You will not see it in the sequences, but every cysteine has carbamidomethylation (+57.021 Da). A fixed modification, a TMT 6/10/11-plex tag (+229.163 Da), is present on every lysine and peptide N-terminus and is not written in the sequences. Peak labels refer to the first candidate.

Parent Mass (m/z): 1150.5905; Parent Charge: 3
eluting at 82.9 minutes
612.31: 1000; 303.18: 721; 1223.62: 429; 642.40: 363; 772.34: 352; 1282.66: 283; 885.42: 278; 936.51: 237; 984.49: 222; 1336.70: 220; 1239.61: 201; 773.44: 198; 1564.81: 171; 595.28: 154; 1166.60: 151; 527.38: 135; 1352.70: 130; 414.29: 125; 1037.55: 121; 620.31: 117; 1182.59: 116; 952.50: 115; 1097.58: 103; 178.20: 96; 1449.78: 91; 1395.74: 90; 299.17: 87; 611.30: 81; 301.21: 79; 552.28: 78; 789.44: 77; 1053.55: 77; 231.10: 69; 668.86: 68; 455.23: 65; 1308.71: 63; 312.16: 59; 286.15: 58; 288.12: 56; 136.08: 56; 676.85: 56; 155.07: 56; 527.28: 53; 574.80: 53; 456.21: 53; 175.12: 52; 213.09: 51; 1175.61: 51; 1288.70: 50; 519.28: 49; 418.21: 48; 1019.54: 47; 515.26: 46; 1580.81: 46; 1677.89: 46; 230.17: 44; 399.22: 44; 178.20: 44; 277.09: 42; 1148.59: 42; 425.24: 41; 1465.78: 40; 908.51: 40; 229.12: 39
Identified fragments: 136.08 is Imm-Y | 175.12 is y1 | 213.09 is internal PD | 229.12 is internal ID | 230.17 is intact tag | 231.10 is internal TE | 277.09 is internal EM[+15.9949] | 286.15 is y2-17 | 288.12 is internal TEG | 299.17 is internal IGQ | 301.21 is b1 | 303.18 is y2 | 399.22 is internal GILD | 414.29 is b2 | 418.21 is y3 | 515.26 is y4 | 527.38 is b3 | 595.28 is y5-17 | 612.31 is y5 | 642.40 is b4 | 772.34 is y6 | 773.44 is b5 | 885.42 is y7 | 908.51 is a6 | 936.51 is b6 | 984.49 is y8 | 1019.54 is b7-18 | 1037.55 is b7 | 1097.58 is y9 | 1148.59 is b8-18 | 1166.60 is b8 | 1223.62 is b9 | 1282.66 is y11 | 1308.71 is a10 | 1336.70 is b10 | 1395.74 is y12 | 1449.78 is b11 | 1564.81 is b12 | 1677.89 is b13
What it could be:
1. ALIDMYTEGILDLTEM[+15.9949]IGQLVLCPPDQR, probability 0.99
Elemental formula: C148[13C]4H250N35[15N]O48S3 | Intensity explained: 78% | Protein match: Glutathione S-transferase A2 (Gsta2, P10648) | Residues: 90-117 | Protein's organism: Mus musculus | Precursor neutral mass: 3448.750 Da | Residues the ladder does not order: T14-M16, G18-Q19

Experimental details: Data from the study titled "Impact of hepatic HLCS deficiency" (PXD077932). The biological source of the sample is Mus musculus. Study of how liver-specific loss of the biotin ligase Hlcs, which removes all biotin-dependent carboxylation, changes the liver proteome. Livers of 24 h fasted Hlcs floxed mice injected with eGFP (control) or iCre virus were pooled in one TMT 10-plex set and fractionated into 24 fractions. Experimental condition: run type: fraction series; material: liver; genotype: Hlcs floxed; time: 24 h fasted; tmt mix: eGFP-injected control and iCre-injected Hlcs liver knockout; fraction: 12. The protease used was trypsin. These are HCD spectra acquired on Orbitrap Fusion Lumos.